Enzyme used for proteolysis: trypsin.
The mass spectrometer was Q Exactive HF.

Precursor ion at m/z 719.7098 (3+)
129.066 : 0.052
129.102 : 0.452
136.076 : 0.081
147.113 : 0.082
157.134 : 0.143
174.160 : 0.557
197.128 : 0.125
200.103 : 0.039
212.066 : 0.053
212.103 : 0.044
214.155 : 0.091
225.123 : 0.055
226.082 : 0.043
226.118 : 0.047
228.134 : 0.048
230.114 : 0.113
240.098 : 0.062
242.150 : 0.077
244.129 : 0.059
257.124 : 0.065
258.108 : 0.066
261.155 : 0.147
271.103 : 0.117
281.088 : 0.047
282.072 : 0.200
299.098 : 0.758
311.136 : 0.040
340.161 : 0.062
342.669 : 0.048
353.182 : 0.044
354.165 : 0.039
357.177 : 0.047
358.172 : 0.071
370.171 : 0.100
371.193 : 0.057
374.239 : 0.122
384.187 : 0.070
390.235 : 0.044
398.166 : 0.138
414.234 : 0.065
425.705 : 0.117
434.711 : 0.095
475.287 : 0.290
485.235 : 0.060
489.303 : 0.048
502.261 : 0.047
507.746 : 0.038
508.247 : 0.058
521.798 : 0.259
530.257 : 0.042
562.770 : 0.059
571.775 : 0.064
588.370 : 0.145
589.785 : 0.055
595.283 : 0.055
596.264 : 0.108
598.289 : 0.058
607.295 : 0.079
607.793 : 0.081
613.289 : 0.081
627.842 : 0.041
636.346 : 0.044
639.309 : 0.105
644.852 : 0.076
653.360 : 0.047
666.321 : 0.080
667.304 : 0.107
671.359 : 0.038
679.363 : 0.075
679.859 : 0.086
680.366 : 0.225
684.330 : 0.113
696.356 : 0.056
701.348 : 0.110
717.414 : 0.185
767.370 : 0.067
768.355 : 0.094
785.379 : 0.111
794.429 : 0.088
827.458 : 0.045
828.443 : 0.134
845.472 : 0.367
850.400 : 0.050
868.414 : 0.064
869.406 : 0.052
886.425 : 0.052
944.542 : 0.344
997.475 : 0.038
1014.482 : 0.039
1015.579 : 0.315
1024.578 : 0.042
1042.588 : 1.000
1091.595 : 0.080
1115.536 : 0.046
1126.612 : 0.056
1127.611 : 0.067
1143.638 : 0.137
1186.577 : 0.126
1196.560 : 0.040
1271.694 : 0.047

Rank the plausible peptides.
QIENQATTQQAVQELTLNK
Conf.: 0.99

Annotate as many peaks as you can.
129.102 y1-H2O
147.113 y1
214.155 a2
225.123 b2-NH3
242.150 b2
244.129 y2-NH3
261.155 y2
340.161 internal TQQ-H2O
353.182 b3-H2O
354.165 b3-NH3
357.177 internal IEN
358.172 internal TQQ
371.193 b3
374.239 y3
414.234 y7-H2O++
475.287 y4
485.235 b4
588.370 y5
595.283 b5-H2O
596.264 b5-NH3
613.289 b5
627.842 y11-NH3++
636.346 y11++
666.321 b6-H2O
667.304 b6-NH3
684.330 b6
717.414 y6
767.370 b7-H2O
768.355 b7-NH3
785.379 b7
827.458 y7-H2O
828.443 y7-NH3
845.472 y7
868.414 b8-H2O
869.406 b8-NH3
886.425 b8
944.542 y8
1014.482 b9
1015.579 y9
1126.612 y10-NH3
1127.611 y10-NH3 M+1
1143.638 y10
1196.560 b11-NH3
1271.694 y11

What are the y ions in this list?
y1, y2, y3, y4, y5, y6, y7, y8, y9, y10 and y11.

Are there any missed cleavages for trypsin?
It has none.

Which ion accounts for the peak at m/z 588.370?
The peak at m/z 588.370 is y5: the last 5 residues (LTLNK), charge 1+.